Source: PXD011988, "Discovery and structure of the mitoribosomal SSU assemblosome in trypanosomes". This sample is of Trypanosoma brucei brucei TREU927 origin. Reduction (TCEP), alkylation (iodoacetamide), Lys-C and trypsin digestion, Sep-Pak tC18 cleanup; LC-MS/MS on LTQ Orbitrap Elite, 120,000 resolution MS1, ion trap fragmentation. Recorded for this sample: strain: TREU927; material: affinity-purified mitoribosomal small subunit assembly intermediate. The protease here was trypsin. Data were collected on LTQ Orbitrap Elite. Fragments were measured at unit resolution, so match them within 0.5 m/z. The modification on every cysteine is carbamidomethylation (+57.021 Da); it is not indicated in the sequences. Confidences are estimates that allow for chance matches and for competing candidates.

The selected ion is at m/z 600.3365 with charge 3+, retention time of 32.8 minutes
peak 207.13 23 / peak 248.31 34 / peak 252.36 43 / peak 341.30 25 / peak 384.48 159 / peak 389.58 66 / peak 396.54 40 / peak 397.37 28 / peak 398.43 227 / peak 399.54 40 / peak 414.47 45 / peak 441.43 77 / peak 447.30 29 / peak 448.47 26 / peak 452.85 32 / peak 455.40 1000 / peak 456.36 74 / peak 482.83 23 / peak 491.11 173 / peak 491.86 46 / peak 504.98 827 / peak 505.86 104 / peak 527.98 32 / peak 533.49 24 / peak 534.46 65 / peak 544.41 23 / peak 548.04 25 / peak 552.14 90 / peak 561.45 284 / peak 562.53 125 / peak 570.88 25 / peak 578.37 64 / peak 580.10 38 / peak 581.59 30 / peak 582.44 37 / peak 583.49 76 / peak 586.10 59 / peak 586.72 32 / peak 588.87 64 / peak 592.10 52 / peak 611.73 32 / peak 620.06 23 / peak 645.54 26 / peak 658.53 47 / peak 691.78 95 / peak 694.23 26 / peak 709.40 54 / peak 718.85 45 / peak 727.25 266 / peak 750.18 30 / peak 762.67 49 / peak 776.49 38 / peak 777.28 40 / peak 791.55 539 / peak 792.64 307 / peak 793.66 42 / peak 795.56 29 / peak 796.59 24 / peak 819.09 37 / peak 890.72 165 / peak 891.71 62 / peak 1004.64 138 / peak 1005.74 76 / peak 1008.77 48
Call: RGSLFPHNVPLYAVTK - 99%
Calculated monoisotopic mass: 1797.9890 Da
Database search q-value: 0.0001
Source protein: Methyltransferase (Tb11.02.2710, Q385R2)
Organism: Trypanosoma brucei
Neutral mass: 1797.988 Da
Order taken from the database: R1-S3, P10-Y12, T15-K16
What each peak is: 455.40: b8^2+, 504.98: b9^2+, 791.55: y7, 792.64: y7 iso1, 561.45: b5, 727.25: b13^2+, 398.43: b7^2+, 890.72: y8, 1004.64: y9, 562.53: b5 iso1, 691.78: b12^2+, 1005.74: y9 iso1, 891.71: y8 iso1, 1008.77: b9, 658.53: b6, 414.47: b4, 776.49: b14^2+, 248.31: y2, 750.18: y13^2+, 795.56: b7, 620.06: y11^2+